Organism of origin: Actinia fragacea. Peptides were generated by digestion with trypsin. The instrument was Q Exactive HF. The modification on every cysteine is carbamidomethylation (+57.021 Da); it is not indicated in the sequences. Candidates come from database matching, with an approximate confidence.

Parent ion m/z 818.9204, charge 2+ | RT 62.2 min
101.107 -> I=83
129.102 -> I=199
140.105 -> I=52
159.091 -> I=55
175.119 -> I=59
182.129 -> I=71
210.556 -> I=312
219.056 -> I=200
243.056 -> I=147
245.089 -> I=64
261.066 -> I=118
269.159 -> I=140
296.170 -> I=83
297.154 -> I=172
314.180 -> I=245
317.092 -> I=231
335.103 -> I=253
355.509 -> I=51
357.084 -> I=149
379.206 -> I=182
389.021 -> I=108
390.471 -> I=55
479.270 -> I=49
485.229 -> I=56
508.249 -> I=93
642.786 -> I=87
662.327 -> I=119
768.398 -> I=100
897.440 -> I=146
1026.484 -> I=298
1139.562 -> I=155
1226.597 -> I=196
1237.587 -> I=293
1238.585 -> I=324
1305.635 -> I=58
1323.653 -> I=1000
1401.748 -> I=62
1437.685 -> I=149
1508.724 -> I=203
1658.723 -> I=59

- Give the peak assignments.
  m/z 175.119: y(1) +R
m/z 379.206: y(3) +GF
m/z 508.249: y(4) +E
m/z 768.398: y(6) +FI
m/z 897.440: y(7) +E
m/z 1026.484: y(8) +E
m/z 1139.562: y(9) +L
m/z 1226.597: y(10) +S
m/z 1323.653: y(11) +P
m/z 662.327: y(11)(2+)
m/z 1437.685: y(12) +N
m/z 1508.724: y(13) +A
m/z 314.180: b(3) +KAN
m/z 1305.635: y(11)-H2O
m/z 182.129: b(2)-H2O
m/z 296.170: b(3)-H2O
m/z 297.154: b(3)-NH3
m/z 101.107: a(1)

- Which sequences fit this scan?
  KANPSLEEFIEGFR - 0.99